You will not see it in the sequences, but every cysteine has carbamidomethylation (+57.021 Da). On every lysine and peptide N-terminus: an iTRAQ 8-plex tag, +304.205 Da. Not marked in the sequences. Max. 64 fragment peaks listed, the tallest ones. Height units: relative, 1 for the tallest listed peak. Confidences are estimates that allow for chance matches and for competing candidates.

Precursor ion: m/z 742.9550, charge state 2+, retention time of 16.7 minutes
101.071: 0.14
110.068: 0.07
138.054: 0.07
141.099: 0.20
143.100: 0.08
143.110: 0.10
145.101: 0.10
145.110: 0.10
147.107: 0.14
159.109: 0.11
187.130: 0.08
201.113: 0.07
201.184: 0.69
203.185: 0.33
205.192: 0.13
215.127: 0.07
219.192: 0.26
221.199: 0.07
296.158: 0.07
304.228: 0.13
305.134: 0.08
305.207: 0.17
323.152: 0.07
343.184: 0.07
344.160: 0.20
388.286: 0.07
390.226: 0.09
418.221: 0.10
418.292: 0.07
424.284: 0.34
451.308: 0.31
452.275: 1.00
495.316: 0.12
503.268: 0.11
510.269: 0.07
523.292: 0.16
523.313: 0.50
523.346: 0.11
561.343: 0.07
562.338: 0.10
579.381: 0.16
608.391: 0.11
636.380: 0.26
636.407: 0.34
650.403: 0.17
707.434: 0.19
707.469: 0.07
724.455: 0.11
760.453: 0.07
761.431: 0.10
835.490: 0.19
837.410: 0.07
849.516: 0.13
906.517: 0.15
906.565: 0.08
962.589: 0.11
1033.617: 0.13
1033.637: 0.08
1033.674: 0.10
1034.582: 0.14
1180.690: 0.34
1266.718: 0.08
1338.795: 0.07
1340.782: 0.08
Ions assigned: y1 at 451.308; y2 at 579.381; y3 at 650.403; y5 at 849.516; y6 at 962.589; y7 at 1033.637; b1 at 452.275; b2 at 523.313; b3 at 636.407; b4 at 707.434; b5 at 835.490; b6 at 906.517; b7 at 1034.582; y2-17 at 562.338; y4-18 at 760.453; y4-17 at 761.431; a1 at 424.284; a2 at 495.316; a3 at 608.391; imm. Q at 101.071; cleaved tag at 305.207
Best match: FALAQAQK
Match confidence: near certain
Mods: only the fixed ones
Elemental formula: C54[13C]14H113N17[15N]2O17
Precursor error: -1.2 ppm
Backbone bonds with an ion: 7 of 7
Protein match: Mitochondrial import receptor subunit TOM70 (Tomm70, Q75Q39)
Protein positions: 436-443
Taxon: Rattus norvegicus

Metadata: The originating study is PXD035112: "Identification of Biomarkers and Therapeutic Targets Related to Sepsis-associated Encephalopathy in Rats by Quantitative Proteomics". This one is from Rattus norvegicus. Sample conditions: strain: Sprague-Dawley; material: whole brain tissue; time: 24 h after surgery; mixed groups: cecal ligation and puncture sepsis and sham surgery. Protein digestion was performed with trypsin. Spectrometer: TripleTOF 5600.